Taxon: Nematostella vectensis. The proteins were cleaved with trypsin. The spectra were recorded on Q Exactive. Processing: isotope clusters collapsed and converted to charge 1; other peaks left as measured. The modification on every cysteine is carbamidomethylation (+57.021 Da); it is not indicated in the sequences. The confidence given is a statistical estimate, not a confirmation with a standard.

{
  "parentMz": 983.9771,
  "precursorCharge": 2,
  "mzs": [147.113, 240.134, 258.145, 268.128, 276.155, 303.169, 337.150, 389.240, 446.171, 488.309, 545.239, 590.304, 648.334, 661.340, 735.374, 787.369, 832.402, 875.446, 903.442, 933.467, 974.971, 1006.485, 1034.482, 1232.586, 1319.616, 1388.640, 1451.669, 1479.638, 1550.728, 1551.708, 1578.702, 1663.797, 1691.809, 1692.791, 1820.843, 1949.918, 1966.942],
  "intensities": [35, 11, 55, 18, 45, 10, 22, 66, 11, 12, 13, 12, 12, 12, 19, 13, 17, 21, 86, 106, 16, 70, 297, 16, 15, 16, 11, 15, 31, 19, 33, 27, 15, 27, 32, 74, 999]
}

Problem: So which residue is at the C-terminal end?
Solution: K = lysine.

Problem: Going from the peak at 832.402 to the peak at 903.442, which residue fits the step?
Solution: The step is 71.040; alanine (A) has residue mass 71.037 and matches it.

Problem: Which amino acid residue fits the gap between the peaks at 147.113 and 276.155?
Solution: They sit 129.042 apart, and that matches glutamate (E) (residue mass 129.043).

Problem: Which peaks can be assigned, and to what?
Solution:
y1 +K 147.113
y2 +E 276.155
y3 +L 389.240
y4 +V 488.309
y5 +C 648.334
y6 +S 735.374
y8 +PT 933.467
y16 1663.797
b5 590.304
b6 +A 661.340
b8 +GN 832.402
b9 +A 903.442
b10 +M 1034.482
b12 +PT 1232.586
b13 +S 1319.616
b14 +C 1479.638
b15 +V 1578.702
b16 +L 1691.809
b17 +E 1820.843
y2-H2O 258.145
a9 875.446
a10 1006.485
a15 1550.728
p-H2O^2 974.971
p 1966.942
internal-PTSC 446.171
internal-PTSCV 545.239

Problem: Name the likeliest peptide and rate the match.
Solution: RFTGQAGNAMPTSCVLEK 0.99

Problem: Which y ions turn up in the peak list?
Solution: y1, y2, y3, y4, y5, y6, y8 and y16.

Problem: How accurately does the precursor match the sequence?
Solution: We calculate m/z 983.9773, so the error is -0.2 ppm.

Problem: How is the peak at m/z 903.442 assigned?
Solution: m/z 903.442 is labelled b9, which refers to the first 9 residues (RFTGQAGNA), charge 1+.